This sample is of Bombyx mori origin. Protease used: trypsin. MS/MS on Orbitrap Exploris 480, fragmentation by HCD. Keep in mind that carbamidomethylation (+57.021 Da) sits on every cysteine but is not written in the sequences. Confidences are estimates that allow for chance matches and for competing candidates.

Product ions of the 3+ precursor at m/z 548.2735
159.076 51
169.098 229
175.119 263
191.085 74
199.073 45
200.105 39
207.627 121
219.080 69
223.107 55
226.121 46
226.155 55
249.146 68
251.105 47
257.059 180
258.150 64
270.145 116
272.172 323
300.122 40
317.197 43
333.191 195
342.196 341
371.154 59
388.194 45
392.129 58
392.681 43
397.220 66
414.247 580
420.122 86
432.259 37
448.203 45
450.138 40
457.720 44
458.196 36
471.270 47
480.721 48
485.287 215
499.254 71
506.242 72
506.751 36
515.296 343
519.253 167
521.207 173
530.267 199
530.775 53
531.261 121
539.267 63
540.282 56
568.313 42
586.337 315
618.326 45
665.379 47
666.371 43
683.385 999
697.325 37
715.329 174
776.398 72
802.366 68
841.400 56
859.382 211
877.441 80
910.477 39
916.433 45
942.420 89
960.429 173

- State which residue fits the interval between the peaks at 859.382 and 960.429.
  Gap of 101.047 observed, consistent with residue mass 101.048 for threonine (T).

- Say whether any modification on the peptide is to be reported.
  No.

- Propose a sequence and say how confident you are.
  KPSDASESGTPATPAAR (confident, 99%)

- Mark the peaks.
  int. AS 159.076, int. PA 169.098, y1 175.119, y4 2+ 207.627, b2 226.155, y5-H2O 2+ 249.146, y5 2+ 258.150, int. TPA 270.145, int. PSD 300.122, y3 317.197, y7-H2O 2+ 333.191, y7 2+ 342.196, b8-H2O 2+ 392.681, y4-NH3 397.220, y4 414.247, b10 2+ 480.721, b5 499.254, y5 515.296, y6 586.337, y7-H2O 665.379, y7 683.385, b7 715.329, b8 802.366, b9 859.382, y10-H2O 910.477, b10-H2O 942.420, b10 960.429

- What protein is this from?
  Microtubule-actin cross-linking factor 1 (A0A8R2R6I4), residues 9496 to 9512 (not unique: other genes encoding it, 26).

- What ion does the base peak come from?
  The peak at m/z 683.385 is y7: the last 7 residues (PATPAAR), charge 1+.

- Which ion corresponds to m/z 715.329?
  m/z: 715.329 | Ion: b7 | Description: the first 7 residues (KPSDASE), charge 1+

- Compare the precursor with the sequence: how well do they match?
  The calculated m/z comes out at 548.2726, for an error of +1.7 ppm.